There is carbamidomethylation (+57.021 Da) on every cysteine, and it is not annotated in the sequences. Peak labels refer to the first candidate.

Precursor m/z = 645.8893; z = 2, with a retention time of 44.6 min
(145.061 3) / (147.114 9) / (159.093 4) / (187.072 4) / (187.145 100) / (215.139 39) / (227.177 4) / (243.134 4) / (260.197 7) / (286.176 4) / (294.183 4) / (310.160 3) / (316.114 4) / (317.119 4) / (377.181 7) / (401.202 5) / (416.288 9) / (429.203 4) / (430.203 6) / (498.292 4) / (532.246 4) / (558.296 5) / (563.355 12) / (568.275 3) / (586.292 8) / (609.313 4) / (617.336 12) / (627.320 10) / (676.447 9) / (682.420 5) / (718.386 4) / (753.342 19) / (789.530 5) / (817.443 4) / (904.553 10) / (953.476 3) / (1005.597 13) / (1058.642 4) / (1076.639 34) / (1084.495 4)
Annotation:
147.114: y1 +K
260.197: y2 +I
416.288: y4 +GV
563.355: y5 +F
676.447: y6 +L
789.530: y7 +I
904.553: y8 +D
1005.597: y9 +T
1076.639: y10 +A
215.139: b2 +TL
286.176: b3 +A
1058.642: y10-H2O
187.145: a2
227.177: internal-IL
401.202: internal-LATD
Candidate: TLATDILFGVIK (confidence 0.99)
PTMs: none
Molecular formula: C61H103N13O17
Share of listed intensity explained: 66%
Residues the ladder does not order: T1-L2, G9-V10

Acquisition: The proteins were cleaved with trypsin. Method used for fragmentation: HCD.